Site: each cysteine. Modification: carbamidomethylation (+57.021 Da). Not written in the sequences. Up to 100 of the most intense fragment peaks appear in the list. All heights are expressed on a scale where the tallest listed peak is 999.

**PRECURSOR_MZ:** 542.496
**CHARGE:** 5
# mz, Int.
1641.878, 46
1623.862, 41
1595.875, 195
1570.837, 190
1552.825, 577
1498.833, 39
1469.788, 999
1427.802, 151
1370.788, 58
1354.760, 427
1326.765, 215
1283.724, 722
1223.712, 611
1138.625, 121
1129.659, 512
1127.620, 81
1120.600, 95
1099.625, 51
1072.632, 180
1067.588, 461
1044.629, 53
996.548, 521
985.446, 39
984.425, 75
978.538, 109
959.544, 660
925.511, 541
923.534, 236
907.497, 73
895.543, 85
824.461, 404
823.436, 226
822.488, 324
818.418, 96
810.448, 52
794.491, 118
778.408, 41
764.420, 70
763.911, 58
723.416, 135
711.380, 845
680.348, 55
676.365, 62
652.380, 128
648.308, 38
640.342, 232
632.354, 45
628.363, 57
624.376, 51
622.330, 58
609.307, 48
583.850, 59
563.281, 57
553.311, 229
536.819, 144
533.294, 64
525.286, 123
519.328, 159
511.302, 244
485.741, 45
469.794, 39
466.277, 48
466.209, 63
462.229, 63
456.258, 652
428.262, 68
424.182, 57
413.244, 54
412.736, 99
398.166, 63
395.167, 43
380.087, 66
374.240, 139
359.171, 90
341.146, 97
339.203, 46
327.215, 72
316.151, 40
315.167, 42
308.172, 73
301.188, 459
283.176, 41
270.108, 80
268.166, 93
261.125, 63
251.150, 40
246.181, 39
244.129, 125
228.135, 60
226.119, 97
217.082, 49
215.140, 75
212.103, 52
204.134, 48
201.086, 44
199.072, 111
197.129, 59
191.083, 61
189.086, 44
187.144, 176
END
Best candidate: RIGEPVAVHLGPGADTAAATLAEHGAVK 99%
Matched intensity: 73%
Bond coverage: 22 of 27
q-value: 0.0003
Protein match: Acryloyl-CoA reductase electron transfer subunit beta (acrA, A0ABY3ZAH2)
Residues: 28-55
Residues the ladder does not order: R1-G3, P12-G13, G25-A26, V27-K28
Explained peaks: {"187.144": "internal TL-CO", "189.086": "internal DT-CO", "197.129": "internal PV", "199.072": "internal DT-H2O", "201.086": "internal AE", "212.103": "internal GPG", "215.140": "internal TL", "217.082": "internal DT", "226.119": "internal PGA", "228.135": "internal GAV", "244.129": "internal TAA", "246.181": "y(2)", "251.150": "internal HL", "268.166": "internal PVA", "308.172": "internal AVH", "315.167": "internal TAAA", "327.215": "b(3)", "341.146": "internal PGAD", "374.240": "y(4)", "395.167": "internal AEHG", "412.736": "y(8)++", "428.262": "a(4)", "456.258": "b(4)", "511.302": "y(5)", "525.286": "y(11)-H2O++", "536.819": "b(10)++", "553.311": "b(5)", "622.330": "y(6)-H2O", "640.342": "y(6)", "652.380": "b(6)", "711.380": "y(7)", "723.416": "b(7)", "794.491": "a(8)", "822.488": "b(8)", "824.461": "y(8)", "907.497": "y(9)-H2O", "925.511": "y(9)", "959.544": "b(9)", "978.538": "y(10)-H2O", "996.548": "y(10)", "1044.629": "a(10)", "1067.588": "y(11)", "1072.632": "b(10)", "1129.659": "b(11)", "1138.625": "y(12)", "1283.724": "b(13)", "1326.765": "a(14)", "1354.760": "b(14)", "1469.788": "b(15)", "1552.825": "b(16)-H2O", "1570.837": "b(16)", "1623.862": "b(17)-H2O", "1641.878": "b(17)"}

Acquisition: Sample from Streptomyces rimosus subsp. rimosus. The sample: material: cells. Digestion was done with trypsin. Instrument of acquisition: Q Exactive HF. Fragments with a clear isotope pattern were recalculated as singly charged ions.